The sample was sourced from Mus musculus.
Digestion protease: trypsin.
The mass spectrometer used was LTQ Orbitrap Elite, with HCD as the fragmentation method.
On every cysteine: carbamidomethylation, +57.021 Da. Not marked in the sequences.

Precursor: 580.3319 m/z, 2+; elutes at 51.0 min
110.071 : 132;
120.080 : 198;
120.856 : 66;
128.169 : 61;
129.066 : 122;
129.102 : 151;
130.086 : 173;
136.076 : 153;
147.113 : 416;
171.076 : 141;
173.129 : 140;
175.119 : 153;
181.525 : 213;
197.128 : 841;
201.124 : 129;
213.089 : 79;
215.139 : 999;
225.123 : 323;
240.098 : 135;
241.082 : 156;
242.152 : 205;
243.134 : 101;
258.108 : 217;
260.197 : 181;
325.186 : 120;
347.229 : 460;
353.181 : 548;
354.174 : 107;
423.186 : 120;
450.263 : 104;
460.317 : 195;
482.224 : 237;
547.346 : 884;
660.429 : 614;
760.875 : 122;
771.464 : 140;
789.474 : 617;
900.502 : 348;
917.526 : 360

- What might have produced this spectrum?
  ELQELSLSIK (99%)

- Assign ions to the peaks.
  129.102 [y1-H2O+], 130.086 [y1-NH3+], 147.113 [y1+], 173.129 [internal-LS-CO], 201.124 [internal-LS], 215.139 [a2+], 225.123 [b2-H2O+], 240.098 [internal-QE-H2O], 242.152 [internal-LQ], 243.134 [b2+], 258.108 [internal-QE], 260.197 [y2+], 347.229 [y3+], 353.181 [b3-H2O+], 450.263 [y8-H2O++], 460.317 [y4+], 482.224 [b4-H2O+], 547.346 [y5+], 660.429 [y6+], 771.464 [y7-H2O+], 789.474 [y7+], 900.502 [y8-NH3+], 917.526 [y8+]

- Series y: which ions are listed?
  y1, y2, y3, y4, y5, y6, y7 and y8.